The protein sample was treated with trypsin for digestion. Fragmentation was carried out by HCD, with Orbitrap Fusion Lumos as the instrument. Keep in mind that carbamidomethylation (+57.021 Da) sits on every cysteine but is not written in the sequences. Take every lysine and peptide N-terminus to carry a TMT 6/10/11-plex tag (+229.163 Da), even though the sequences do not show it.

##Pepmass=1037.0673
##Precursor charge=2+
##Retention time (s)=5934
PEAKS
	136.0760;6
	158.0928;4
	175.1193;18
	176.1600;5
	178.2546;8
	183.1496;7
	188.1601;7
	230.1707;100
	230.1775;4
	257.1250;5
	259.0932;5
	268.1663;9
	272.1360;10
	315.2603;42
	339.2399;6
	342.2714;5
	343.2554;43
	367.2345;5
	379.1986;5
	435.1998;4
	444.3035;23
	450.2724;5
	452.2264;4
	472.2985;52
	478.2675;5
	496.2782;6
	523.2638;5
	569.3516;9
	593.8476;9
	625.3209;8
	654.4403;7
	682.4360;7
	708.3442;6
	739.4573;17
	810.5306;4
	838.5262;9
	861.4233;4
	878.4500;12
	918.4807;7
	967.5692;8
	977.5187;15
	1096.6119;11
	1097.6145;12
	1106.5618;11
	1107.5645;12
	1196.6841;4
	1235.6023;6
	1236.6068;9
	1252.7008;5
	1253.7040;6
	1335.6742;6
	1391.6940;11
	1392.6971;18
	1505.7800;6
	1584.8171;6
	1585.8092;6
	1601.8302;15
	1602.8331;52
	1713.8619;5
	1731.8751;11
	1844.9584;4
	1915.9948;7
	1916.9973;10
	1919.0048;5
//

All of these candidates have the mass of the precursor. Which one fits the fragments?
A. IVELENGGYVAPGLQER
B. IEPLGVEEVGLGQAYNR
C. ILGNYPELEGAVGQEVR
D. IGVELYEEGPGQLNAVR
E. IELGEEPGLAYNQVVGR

B, i.e. IEPLGVEEVGLGQAYNR. Tally of matched b and y ions: 2 for A, 19 for B, 2 for C, 2 for D and 4 for E.

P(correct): 0.99
Annotation: 136.0760 [imm. Y], 158.0928 [y1-NH3], 175.1193 [y1], 230.1707 [intact tag], 257.1250 [internal GQA], 259.0932 [internal EE], 268.1663 [internal PLG], 272.1360 [y2-NH3], 315.2603 [a1], 343.2554 [b1], 367.2345 [internal PLGV], 435.1998 [y3-NH3], 444.3035 [a2], 452.2264 [y3], 472.2985 [b2], 496.2782 [internal PLGVE], 523.2638 [y4], 569.3516 [b3], 625.3209 [internal PLGVEE], 654.4403 [a4], 682.4360 [b4], 708.3442 [y6], 739.4573 [b5], 810.5306 [a6], 838.5262 [b6], 861.4233 [y8-NH3], 878.4500 [y8], 967.5692 [b7], 977.5187 [y9], 1096.6119 [b8], 1097.6145 [b8 13C], 1106.5618 [y10], 1107.5645 [y10 13C], 1235.6023 [y11], 1236.6068 [y11 13C], 1252.7008 [b10], 1253.7040 [b10 13C], 1391.6940 [y13], 1584.8171 [y15-NH3], 1585.8092 [y15-NH3 13C], 1601.8302 [y15], 1713.8619 [y16-NH3]